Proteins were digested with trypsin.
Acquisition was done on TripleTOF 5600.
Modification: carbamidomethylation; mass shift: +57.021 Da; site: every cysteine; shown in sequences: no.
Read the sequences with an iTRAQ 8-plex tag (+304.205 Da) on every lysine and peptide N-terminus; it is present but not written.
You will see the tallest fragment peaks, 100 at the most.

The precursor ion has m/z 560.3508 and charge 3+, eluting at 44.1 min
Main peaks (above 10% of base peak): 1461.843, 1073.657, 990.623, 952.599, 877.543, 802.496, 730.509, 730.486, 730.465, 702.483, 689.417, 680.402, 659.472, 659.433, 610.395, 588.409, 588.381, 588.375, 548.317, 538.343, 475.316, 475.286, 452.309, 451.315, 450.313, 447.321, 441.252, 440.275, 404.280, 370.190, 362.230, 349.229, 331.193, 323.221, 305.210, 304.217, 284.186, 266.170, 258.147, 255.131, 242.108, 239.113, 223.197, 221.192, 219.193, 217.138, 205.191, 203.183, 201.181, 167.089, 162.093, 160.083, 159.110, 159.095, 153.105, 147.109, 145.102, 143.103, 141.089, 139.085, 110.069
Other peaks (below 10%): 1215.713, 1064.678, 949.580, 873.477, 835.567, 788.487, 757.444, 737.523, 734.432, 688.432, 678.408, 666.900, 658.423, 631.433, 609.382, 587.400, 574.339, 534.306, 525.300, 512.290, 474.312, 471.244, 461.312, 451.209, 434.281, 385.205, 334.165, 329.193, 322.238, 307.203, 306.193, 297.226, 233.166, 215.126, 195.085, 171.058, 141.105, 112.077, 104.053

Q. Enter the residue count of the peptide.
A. Length: 10 residues.

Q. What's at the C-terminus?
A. K, lysine.

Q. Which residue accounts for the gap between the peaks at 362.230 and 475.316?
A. They sit 113.086 apart, and that matches leucine or isoleucine (L/I) (residue mass 113.084).

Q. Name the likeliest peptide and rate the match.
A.
1. GILAAFLTHK	near certain

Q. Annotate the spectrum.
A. 451.315 y1 +K, 588.375 y2 +H, 689.417 y3 +T, 802.496 y4 +L, 949.580 y5 +F, 475.286 y5(2+), 362.230 b1 +G, 475.316 b2 +I, 588.409 b3 +L, 659.433 b4 +A, 730.486 b5 +A, 877.543 b6 +F, 990.623 b7 +L, 434.281 y1-NH3, 1073.657 b8-H2O, 447.321 a2, 110.069 imm. H, 305.210 tag ion